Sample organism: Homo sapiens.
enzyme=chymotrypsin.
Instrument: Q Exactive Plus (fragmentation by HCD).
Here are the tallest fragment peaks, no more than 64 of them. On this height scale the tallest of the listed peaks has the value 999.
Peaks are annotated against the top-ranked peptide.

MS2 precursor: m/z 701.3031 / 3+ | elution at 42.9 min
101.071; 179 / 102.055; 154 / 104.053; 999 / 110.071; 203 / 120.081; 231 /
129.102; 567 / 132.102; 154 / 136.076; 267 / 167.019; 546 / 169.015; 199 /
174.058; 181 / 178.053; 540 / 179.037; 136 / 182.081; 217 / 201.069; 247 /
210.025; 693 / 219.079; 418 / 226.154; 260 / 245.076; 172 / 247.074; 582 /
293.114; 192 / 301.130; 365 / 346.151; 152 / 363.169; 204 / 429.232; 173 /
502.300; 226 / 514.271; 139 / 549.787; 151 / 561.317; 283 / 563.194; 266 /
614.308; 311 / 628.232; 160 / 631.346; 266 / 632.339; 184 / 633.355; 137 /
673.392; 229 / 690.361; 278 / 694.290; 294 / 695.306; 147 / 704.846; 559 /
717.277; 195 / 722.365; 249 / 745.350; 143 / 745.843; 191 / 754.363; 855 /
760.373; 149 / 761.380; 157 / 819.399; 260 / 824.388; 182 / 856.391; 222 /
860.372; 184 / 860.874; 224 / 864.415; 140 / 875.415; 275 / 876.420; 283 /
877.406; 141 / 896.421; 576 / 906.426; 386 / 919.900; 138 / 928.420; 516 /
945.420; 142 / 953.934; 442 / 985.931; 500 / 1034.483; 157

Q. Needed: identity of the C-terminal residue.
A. Tryptophan, symbol W.

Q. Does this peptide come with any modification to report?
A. The answer is yes: oxidation on M6 and oxidation on M10.

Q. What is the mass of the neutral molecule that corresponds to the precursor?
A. The value is 2100.887 Da, the product of (m/z − 1.00728) and 3.

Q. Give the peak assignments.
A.
561.317: y4
690.361: y5
819.399: y6
906.426: y7
1034.483: y8
754.363: y12^2
856.391: y14^2
928.420: y16^2
985.931: y17^2
247.074: b2
722.365: y12-CH4SO^2
745.350: y12-H2O^2
745.843: y12-NH3^2
824.388: y14-CH4SO^2
896.421: y16-CH4SO^2
919.900: y16-NH3^2
953.934: y17-CH4SO^2
219.079: a2
695.306: precursor-H2O^3
101.071: immonium Q
102.055: immonium E
104.053: immonium M

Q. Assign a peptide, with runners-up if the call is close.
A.
#1 MDGSGM(ox)PKTM(ox)QSEETRVW (prob. 0.99)